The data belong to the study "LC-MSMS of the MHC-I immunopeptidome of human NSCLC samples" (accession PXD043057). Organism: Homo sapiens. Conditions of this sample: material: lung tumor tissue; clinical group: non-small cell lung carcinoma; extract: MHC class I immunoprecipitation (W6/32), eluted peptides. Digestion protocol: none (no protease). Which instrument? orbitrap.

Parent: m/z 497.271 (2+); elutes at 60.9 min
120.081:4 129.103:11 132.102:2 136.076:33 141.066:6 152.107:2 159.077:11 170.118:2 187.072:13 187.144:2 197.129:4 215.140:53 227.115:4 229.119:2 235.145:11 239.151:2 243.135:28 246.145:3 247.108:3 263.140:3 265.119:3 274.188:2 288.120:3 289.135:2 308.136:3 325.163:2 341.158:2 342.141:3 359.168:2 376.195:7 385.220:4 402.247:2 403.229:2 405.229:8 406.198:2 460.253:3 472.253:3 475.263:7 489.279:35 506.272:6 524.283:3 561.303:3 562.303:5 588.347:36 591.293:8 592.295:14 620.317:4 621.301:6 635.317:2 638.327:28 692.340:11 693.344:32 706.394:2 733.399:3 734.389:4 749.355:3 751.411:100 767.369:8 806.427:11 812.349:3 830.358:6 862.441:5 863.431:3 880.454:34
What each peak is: 132.102 = y1; 136.076 = Imm-Y; 215.140 = a2; 229.119 = y2-17; 235.145 = int YV-28; 243.135 = b2; 246.145 = y2; 263.140 = int YV; 385.220 = y3-17; 402.247 = y3; 406.198 = b3; 472.253 = y4-17; 489.279 = y4; 506.272 = int YVSR; 588.347 = y5; 592.295 = b5; 733.399 = y6-18; 734.389 = y6-17; 751.411 = y6; 862.441 = b7; 863.431 = y7-17; 880.454 = y7
Peptide call: LEYVSRNI, 0.99
Mods: none
Molecular formula: C44H72N12O14
Theoretical neutral mass: 992.5291 Da
Matched intensity: 61%
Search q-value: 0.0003
Protein: Collagen alpha-3(VI) chain (COL6A3, P12111)
Position in protein: 1316-1323
Precursor neutral mass: 992.527 Da
Order not shown by the fragments: none